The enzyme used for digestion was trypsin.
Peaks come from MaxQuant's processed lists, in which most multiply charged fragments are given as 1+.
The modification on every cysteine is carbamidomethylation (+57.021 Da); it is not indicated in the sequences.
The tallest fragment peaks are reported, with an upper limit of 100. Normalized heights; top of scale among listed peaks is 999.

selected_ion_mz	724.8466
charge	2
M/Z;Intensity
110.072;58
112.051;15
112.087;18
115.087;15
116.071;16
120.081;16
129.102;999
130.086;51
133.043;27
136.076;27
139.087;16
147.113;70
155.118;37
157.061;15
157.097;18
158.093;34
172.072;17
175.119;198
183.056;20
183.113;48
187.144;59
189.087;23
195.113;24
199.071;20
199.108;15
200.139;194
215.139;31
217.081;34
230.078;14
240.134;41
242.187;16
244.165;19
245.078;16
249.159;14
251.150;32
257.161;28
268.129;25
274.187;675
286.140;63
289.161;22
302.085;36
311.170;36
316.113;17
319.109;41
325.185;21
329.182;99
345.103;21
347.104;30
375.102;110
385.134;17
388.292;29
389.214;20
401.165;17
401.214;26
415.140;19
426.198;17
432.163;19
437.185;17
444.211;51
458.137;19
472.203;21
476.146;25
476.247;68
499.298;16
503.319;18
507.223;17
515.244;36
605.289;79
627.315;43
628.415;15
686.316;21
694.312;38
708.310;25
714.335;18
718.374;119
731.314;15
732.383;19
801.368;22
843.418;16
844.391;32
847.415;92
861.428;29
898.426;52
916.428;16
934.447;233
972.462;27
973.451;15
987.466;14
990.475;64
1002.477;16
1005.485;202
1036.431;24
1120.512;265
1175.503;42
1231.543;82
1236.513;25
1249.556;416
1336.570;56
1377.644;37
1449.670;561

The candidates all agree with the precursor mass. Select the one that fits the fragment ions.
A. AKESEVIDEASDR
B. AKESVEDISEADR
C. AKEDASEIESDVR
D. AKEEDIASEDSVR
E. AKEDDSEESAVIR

C

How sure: 0.99
Fragment annotation:
112.087 → R-17 immonium
158.093 → y1-17
175.119 → y1
183.113 → b2-17
189.087 → internal SE-28
199.071 → internal SE-18
200.139 → b2
217.081 → internal SE
245.078 → internal ED
257.161 → y2-17
274.187 → y2
311.170 → b3-18
316.113 → internal EDA
329.182 → b3
389.214 → y3
426.198 → b4-18
444.211 → b4
476.247 → y4
515.244 → b5
605.289 → y5
718.374 → y6
731.314 → b7
847.415 → y7
916.428 → y8-18
934.447 → y8
973.451 → b9
987.466 → y9-18
1005.485 → y9
1120.512 → y10
1175.503 → b11
1231.543 → y11-18
1249.556 → y11
1377.644 → y12